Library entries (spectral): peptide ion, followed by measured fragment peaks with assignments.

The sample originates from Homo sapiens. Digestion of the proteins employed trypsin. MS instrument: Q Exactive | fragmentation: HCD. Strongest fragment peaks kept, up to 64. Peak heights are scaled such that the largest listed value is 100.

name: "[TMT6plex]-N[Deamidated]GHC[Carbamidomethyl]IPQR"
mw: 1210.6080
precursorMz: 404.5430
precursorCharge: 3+
peaks:
  120.081: 8
  133.043: 22  # immonium C(cam)
  136.076: 10
  158.092: 12  # y1-NH3
  170.120: 3
  173.149: 4
  175.119: 65  # y1
  175.126: 4
  176.160: 3
  186.153: 4
  188.160: 4
  207.124: 4
  226.119: 11
  230.170: 68  # whole tag
  235.119: 9
  246.127: 9
  247.177: 4
  248.034: 5
  248.181: 100
  255.144: 3
  256.144: 26
  266.044: 4
  270.142: 13  # b3^2+
  272.171: 40
  273.169: 3
  273.212: 4
  278.656: 16
  286.150: 4  # y2-NH3
  289.208: 4
  299.061: 13
  301.208: 3
  303.177: 3  # y2
  304.653: 8
  317.203: 11  # a1
  335.197: 3
  336.160: 17
  341.644: 3  # b4-NH3^2+
  344.193: 4
  345.197: 30  # b1
  350.158: 4  # b4^2+
  351.206: 3
  358.229: 3
  367.229: 5
  372.242: 4
  372.687: 10
  372.750: 5
  374.224: 14  # a2
  376.276: 29
  378.470: 3
  383.202: 15  # y3-NH3
  400.230: 49  # y3
  402.219: 32  # b2
  409.250: 11
  431.997: 5
  438.995: 5
  447.313: 3
  473.292: 3
  497.296: 3
  511.284: 13  # a3
  513.314: 10  # y4
  539.278: 33  # b3
  572.324: 4
  608.298: 4
  673.344: 11  # y5
Probability: 0.99

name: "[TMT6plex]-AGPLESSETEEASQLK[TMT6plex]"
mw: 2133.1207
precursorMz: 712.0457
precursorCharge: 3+
peaks:
  136.076: 8
  167.081: 5
  175.119: 7
  179.049: 16
  185.092: 5
  195.077: 5
  213.087: 17  # int(ET-H2O)
  215.138: 5
  226.119: 5
  228.145: 5
  230.170: 84  # whole tag
  231.097: 16  # int(ET)
  241.082: 5  # int(EE-H2O)
  245.077: 5
  248.181: 30
  259.093: 13  # int(EE)
  278.116: 6
  322.684: 7
  331.219: 15
  349.207: 15
  358.229: 8  # b2
  375.272: 5
  376.276: 100  # y1
  447.312: 18
  489.359: 57  # y2
  510.764: 5
  542.280: 14
  548.359: 23
  551.283: 5
  568.366: 36  # b4
  579.333: 15
  600.393: 8  # y3-NH3
  606.798: 6
  615.371: 5
  617.418: 14  # y3
  666.316: 4
  669.414: 9  # a5
  677.404: 9
  680.426: 8
  681.388: 6
  697.409: 54  # b5
  704.450: 44  # y4
  714.397: 19
  729.403: 5
  735.786: 5
  775.487: 20  # y5
  784.445: 29  # b6
  809.439: 8
  816.441: 13
  853.457: 7  # b7-H2O
  862.484: 5
  871.472: 14  # b7
  884.501: 6
  937.482: 8
  938.483: 14
  963.532: 6
  999.523: 15
  1000.518: 34  # b8
  1021.520: 16
  1038.531: 5
  1039.537: 15
  1083.547: 7  # b9-H2O
  1128.568: 6
  1265.666: 7
Probability: 0.99

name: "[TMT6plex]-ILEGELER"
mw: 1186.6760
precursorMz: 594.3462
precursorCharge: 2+
peaks:
  120.081: 10
  136.076: 8
  158.093: 12  # y1-NH3
  173.150: 6
  175.119: 62  # y1
  176.160: 4
  186.153: 6
  187.071: 5
  188.160: 6
  215.139: 5
  230.170: 100  # whole tag
  239.095: 4
  243.134: 10
  248.181: 37
  269.124: 9
  285.010: 9
  287.135: 7  # y2-NH3
  300.155: 7  # int(LEG)
  304.161: 5  # y2
  315.259: 23  # a1
  343.254: 33  # b1
  355.069: 4
  356.070: 6
  365.239: 6
  376.276: 34
  377.239: 4
  400.218: 6  # y3-NH3
  400.715: 5
  417.245: 19  # y3
  429.198: 6  # int(LEGE)
  448.276: 6
  456.339: 18  # b2
  458.228: 8
  472.272: 8
  473.329: 4
  475.345: 10
  476.238: 7
  515.302: 7
  519.314: 8
  540.302: 4
  546.382: 9
  557.385: 4  # a3
  585.381: 17  # b3
  603.310: 25  # y5
  642.403: 18  # b4
  646.308: 7
  675.425: 9
  692.313: 6
  732.352: 7  # y6
  743.451: 17  # a5
  763.349: 10
  771.445: 54  # b5
  845.436: 24  # y7
  856.534: 4  # a6
  877.391: 12
  884.530: 11  # b6
  958.518: 7
  978.440: 4
  1006.436: 5
  1013.569: 7  # b7
  1015.541: 8
  1029.557: 21
  1030.559: 23
  1033.565: 49
Probability: 0.99